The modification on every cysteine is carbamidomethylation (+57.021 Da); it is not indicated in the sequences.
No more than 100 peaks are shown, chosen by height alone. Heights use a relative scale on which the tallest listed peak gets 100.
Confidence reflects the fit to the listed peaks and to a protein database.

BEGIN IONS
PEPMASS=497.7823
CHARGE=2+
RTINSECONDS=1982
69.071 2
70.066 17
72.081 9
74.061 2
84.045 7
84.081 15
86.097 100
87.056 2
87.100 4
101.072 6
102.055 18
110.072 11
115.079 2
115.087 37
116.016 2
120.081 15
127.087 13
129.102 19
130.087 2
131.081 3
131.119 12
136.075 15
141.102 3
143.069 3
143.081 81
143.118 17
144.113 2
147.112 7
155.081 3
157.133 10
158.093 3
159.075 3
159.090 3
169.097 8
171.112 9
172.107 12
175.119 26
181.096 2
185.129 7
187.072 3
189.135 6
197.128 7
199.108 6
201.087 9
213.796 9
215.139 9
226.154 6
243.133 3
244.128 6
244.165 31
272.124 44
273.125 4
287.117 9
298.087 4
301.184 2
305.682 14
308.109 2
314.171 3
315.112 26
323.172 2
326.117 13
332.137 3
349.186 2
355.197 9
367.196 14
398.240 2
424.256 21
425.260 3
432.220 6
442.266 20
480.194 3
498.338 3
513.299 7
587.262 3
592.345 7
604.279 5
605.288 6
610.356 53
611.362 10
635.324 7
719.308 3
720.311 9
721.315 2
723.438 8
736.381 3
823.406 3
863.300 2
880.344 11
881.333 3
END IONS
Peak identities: 70.066: imm. P, 74.061: imm. T, 84.045: imm. E-H2O, 84.081: imm. K-NH3, 86.097: imm. L/I, 87.100: imm. L/I isotope, 102.055: imm. E, 115.087: a2, 129.102: y1-H2O, 130.087: y1-NH3, 141.102: internal PA-CO, 143.081: b2, 147.112: y1, 169.097: internal PA, 171.112: internal PT-CO, 181.096: internal PT-H2O, 199.108: internal PT, 201.087: internal AE, 215.139: internal EL-CO, 226.154: y2-H2O, 243.133: internal EL, 244.128: a3, 244.165: y2, 272.124: b3, 273.125: b3 isotope, 305.682: y6++, 314.171: internal AEL, 367.196: b4-H2O, 424.256: y4-H2O, 425.260: y4-H2O isotope, 442.266: y4, 513.299: y5, 592.345: y6-H2O, 610.356: y6, 611.362: y6 isotope, 723.438: y7
First choice: AAELPAPTPK [secure]
Modifications: none; Chemical formula: C45H75N11O14; Monoisotopic mass: 993.5495 Da; Mass error: +0.6 ppm; Intensity explained: 64%; Bond coverage: 7 of 9; Precursor neutral mass: 993.550 Da; Residues whose order the peaks leave open: P7-T8

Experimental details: Sample origin: Dreissena polymorpha. For digestion, trypsin was used. Measured on Q Exactive HF.